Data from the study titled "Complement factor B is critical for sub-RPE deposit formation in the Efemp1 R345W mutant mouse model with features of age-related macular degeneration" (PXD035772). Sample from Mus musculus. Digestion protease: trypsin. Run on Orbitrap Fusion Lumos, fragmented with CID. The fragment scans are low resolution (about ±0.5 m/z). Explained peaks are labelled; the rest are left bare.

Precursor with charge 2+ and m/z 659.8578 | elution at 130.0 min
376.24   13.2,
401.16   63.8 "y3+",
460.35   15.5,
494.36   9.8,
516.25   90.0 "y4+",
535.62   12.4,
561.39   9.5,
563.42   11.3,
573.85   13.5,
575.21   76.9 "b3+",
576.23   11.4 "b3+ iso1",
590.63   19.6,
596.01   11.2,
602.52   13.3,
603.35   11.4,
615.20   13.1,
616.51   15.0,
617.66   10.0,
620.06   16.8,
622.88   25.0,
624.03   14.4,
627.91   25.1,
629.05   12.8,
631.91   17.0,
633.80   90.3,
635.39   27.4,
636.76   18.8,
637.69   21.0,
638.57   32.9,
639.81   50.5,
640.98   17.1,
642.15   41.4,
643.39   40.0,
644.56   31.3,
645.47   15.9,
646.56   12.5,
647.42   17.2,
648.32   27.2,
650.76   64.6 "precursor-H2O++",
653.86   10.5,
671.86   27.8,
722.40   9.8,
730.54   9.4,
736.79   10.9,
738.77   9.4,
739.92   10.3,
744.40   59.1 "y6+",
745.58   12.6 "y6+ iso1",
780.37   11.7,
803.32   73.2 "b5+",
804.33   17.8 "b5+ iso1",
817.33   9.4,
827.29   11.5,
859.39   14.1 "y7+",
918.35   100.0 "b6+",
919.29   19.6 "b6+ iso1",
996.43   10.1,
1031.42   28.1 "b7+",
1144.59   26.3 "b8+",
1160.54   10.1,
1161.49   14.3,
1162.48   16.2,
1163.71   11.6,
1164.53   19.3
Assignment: (+229.16)-TEDLDDIIR
Est. probability: 0.98
Elemental formula: C53[13C]4H96N13[15N]O21
Calculated mass: 1317.6979 Da
Backbone bonds with an ion: 6 of 8
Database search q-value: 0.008
Protein's organism: Mus musculus
Order not fixed by the main ion series: T1-E2, L4-D5